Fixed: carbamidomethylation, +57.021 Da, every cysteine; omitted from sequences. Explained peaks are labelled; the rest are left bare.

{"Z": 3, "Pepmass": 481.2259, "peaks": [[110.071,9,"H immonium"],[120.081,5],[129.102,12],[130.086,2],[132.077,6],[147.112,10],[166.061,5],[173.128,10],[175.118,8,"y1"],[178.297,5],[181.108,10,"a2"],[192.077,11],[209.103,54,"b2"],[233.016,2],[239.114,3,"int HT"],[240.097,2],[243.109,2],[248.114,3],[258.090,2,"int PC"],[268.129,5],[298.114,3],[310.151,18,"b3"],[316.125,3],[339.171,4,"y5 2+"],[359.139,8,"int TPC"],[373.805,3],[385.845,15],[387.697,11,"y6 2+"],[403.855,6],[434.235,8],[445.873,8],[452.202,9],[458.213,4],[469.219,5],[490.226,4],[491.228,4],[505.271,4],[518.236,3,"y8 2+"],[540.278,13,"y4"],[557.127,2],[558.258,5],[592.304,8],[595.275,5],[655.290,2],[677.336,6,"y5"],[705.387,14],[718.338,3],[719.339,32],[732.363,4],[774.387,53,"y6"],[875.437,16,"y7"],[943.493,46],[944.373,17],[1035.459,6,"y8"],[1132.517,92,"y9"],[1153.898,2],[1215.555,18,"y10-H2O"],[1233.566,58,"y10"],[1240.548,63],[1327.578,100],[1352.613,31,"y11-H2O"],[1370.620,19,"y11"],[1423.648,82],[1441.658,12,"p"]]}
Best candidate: AHTPCTPHTTYR - 99%
Mods: only the fixed ones; Elemental formula: C61H92N20O19S; Precursor error: -0.7 ppm; Explained intensity: 46%; Backbone bonds with an ion: 9 of 11; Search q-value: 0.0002; Precursor neutral mass: 1440.656 Da; Stretches of unproven order: T9-Y11

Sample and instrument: Sampled organism(s): Homo sapiens. Cleaved with trypsin. Mass spectrometer: Orbitrap Fusion Lumos. Fragment m/z values are singly charged equivalents where a charge could be assigned, and as recorded otherwise.